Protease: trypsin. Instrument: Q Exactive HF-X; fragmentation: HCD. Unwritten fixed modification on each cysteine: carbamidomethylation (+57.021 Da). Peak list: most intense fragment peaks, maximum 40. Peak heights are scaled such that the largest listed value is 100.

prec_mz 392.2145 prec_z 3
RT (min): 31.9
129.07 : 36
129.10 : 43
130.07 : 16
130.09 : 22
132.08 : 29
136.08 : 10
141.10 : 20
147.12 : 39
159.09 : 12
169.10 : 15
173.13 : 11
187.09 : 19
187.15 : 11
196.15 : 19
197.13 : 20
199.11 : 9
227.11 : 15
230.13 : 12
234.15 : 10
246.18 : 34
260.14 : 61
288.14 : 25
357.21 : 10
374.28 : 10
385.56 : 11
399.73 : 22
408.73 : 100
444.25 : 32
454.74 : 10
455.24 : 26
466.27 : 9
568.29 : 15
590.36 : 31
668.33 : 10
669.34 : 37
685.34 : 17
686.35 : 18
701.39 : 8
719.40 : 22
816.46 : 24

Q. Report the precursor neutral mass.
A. The value is 1173.622 Da, the product of (m/z − 1.00728) and 3.

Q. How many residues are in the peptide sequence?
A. Number of residues: 10.

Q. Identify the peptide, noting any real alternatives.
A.
1) TWAPETDKVK [99%]

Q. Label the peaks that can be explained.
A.
* 129.10 = y1-H2O+
* 130.09 = y1-NH3+
* 141.10 = int. AP-CO
* 147.12 = y1+
* 159.09 = W immonium
* 169.10 = int. AP
* 199.11 = int. PE-CO
* 227.11 = int. PE
* 246.18 = y2+
* 260.14 = a2+
* 288.14 = b2+
* 374.28 = y3+
* 399.73 = y7-H2O++
* 408.73 = y7++
* 444.25 = y8++
* 590.36 = y5+
* 701.39 = y6-H2O+
* 719.40 = y6+
* 816.46 = y7+